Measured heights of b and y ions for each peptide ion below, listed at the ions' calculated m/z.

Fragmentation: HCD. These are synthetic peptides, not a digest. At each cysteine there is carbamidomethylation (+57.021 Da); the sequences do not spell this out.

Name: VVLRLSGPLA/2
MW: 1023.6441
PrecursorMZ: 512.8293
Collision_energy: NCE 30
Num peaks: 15
199.144 19 b2
203.139 1 y2
300.192 7 y3
357.213 5 y4
363.237 10 b7 2+
411.763 29 b8 2+
468.329 5 b4
581.413 4 b5
668.445 11 b6
713.430 7 y7
725.467 100 b7
822.520 1 b8
826.515 44 y8
925.583 6 y9
935.604 8 b9

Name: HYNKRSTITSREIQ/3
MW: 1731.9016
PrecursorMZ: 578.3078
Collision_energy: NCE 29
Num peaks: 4
147.076 12 y1
301.130 25 b2
716.897 62 y12 2+
798.429 100 y13 2+

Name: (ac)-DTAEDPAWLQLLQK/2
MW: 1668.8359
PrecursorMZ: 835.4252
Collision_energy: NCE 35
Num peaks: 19
147.113 41 y1
259.092 99 b2
275.171 37 y2
330.130 100 b3
388.255 49 y3
459.172 24 b4
501.340 49 y4
548.829 18 y9 2+
574.199 14 b5
629.398 43 y5
671.252 29 b6
742.289 10 b7
742.482 71 y6
928.368 8 b8
928.561 53 y7
999.599 22 y8
1096.651 97 y9
1211.678 29 y10
1340.721 10 y11

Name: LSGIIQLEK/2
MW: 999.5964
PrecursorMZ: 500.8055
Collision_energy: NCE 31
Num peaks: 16
147.113 8 y1
201.123 46 b2
258.145 21 b3
276.155 6 y2
315.695 1 y5 2+
371.229 10 b4
372.237 2 y6 2+
389.239 19 y3
444.263 3 y8 2+
517.298 21 y4
612.372 5 b6
630.382 62 y5
743.466 9 y6
800.488 97 y7
854.498 1 b8
887.520 100 y8

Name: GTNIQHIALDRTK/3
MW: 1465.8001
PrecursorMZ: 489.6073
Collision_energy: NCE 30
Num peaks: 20
147.113 7 y1
159.076 26 b2
202.634 2 y3 2+
273.119 9 b3
316.690 5 y5 2+
386.203 2 b4
404.262 9 y3
408.751 7 y7 2+
477.280 30 y8 2+
519.289 16 y4
541.309 25 y9 2+
597.851 44 y10 2+
632.373 27 y5
651.321 3 b6
654.873 100 y11 2+
660.855 7 b12 2+
703.410 61 y6
816.494 24 y7
953.553 21 y8
1081.611 8 y9

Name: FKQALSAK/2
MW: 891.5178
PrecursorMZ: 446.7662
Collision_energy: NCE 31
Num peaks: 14
147.113 32 y1
218.150 19 y2
276.171 37 b2
305.182 40 y3
338.195 1 b6 2+
373.232 49 y7 2+
404.229 17 b3
418.266 20 y4
475.266 9 b4
489.303 45 y5
588.350 5 b5
617.362 100 y6
675.382 3 b6
745.457 18 y7

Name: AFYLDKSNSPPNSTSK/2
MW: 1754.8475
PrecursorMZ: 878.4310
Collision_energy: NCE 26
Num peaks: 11
382.176 60 b3
610.287 20 b5
687.847 40 y13 2+
730.373 100 y7
769.378 60 y14 2+
817.405 20 y8
931.448 20 y9
1018.480 60 y10
1026.489 40 b9
1146.575 20 y11
1261.602 40 y12

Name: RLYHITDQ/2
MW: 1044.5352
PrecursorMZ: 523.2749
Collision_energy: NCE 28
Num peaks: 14
147.076 64 y1
262.103 51 y2
285.661 26 b4 2+
342.203 23 b5 2+
363.151 34 y3
392.727 45 b6 2+
433.256 15 b3
450.240 100 b7 2+
476.235 17 y4
570.315 90 b4
613.294 15 y5
683.399 68 b5
784.446 28 b6
899.473 38 b7

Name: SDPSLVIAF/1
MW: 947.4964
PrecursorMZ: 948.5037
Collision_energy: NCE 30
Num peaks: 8
237.123 9 y2
300.119 5 b3
350.207 3 y3
387.151 12 b4
500.235 57 b5
599.304 100 b6
712.388 24 b7
783.425 7 b8

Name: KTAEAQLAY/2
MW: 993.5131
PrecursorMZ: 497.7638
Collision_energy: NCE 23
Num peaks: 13
182.081 76 y1
253.118 33 y2
315.166 9 b6 2+
366.202 5 y3
371.708 34 b7 2+
407.227 24 b8 2+
430.230 4 b4
494.261 1 y4
501.267 4 b5
565.298 1 y5
629.325 39 b6
742.409 74 b7
813.446 100 b8